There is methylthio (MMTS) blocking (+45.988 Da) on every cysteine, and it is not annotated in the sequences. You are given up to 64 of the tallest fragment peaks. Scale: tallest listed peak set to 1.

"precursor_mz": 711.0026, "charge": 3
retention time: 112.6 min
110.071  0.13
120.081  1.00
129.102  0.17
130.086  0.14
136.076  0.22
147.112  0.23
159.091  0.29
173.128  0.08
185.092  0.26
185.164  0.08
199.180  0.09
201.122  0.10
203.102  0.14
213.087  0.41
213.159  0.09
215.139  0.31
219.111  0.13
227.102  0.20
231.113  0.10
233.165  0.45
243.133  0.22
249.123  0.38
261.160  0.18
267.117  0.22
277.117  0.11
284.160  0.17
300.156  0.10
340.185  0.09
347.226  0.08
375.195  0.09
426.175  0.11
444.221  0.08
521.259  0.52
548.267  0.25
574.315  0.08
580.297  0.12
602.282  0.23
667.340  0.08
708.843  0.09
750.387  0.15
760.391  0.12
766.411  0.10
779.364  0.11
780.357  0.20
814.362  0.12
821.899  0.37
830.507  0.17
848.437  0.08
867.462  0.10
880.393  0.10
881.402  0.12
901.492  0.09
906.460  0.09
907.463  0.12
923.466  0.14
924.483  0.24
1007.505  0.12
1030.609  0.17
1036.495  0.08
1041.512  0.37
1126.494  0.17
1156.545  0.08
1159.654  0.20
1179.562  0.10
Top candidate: EFPDPEIFDPGHFLDGNGK
Confidence in the match: highly likely, 90%
Other possibilities: EFPNPEIFDPGHFLDGNGK with an M+1 precursor (less likely, 5%)
The fragments do not clearly separate these candidates.
Explained intensity: 37% | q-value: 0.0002 | Neutral mass: 2129.986 Da
Fragment assignments under the best match:
| m/z | ion |
|---|---|
| 110.071 | Imm-H |
| 120.081 | Imm-F |
| 129.102 | y1-H2O |
| 130.086 | y1-NH3 |
| 147.112 | y1 |
| 249.123 | a2 |
| 277.117 | b2 |
| 340.185 | internal PEI |
| 375.195 | y4 |
| 444.221 | y8^2 |
| 521.259 | y10^2 |
| 602.282 | internal PEIFD |
| 708.843 | y13^2 |
| 750.387 | y7 |
| 821.899 | y15^2 |
| 1041.512 | y10 |
| 1156.545 | y11 |

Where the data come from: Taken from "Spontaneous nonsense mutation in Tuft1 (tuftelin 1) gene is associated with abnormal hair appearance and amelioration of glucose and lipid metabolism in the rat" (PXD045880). The sample was obtained from Rattus norvegicus. Recorded for this sample: strain: BXH6 recombinant inbred; material: liver; genotype: Tuft1 nonsense mutant. The digesting enzyme was trypsin. Instrument and fragmentation method: Orbitrap Exploris 480, HCD.